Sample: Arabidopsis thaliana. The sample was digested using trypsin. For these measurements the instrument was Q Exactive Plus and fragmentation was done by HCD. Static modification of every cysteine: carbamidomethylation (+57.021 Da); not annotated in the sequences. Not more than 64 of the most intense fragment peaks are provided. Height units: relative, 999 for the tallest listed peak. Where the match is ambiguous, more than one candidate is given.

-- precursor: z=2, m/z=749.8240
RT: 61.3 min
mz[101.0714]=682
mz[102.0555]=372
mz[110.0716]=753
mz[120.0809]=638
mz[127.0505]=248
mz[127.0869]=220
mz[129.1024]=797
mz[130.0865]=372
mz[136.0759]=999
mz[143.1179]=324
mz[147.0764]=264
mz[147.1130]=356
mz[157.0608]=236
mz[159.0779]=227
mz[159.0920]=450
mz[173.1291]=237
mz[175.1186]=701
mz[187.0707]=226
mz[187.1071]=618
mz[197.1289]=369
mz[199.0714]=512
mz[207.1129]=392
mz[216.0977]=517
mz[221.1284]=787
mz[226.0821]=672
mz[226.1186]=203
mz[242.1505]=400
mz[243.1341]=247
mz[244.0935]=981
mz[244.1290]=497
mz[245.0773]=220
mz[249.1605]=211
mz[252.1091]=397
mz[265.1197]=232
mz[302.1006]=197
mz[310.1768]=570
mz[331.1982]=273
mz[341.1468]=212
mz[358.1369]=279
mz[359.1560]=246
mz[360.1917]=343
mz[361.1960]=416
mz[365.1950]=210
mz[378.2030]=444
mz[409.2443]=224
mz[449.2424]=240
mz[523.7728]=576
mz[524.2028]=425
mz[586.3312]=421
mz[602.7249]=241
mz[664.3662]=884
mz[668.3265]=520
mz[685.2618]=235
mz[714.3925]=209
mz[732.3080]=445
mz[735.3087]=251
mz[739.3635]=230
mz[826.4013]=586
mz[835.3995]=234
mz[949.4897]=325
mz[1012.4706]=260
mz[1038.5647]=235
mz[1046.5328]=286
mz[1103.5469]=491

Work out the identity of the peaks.
147.1130	y1
310.1768	y2
409.2443	y3
668.3265	y6
739.3635	y7
826.4013	y8
1012.4706	y9
244.0935	b2
358.1369	b3
129.1024	y1-18
130.0865	y1-17
226.0821	b2-18
216.0977	a2
359.1560	internal SGDV
102.0555	immonium E
136.0759	immonium Y
159.0920	immonium W

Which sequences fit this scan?
NENEWSASGDVYK
Estimated probability: 99%

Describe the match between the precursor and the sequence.
Compared with the calculated m/z (749.8259), the error amounts to -2.5 ppm.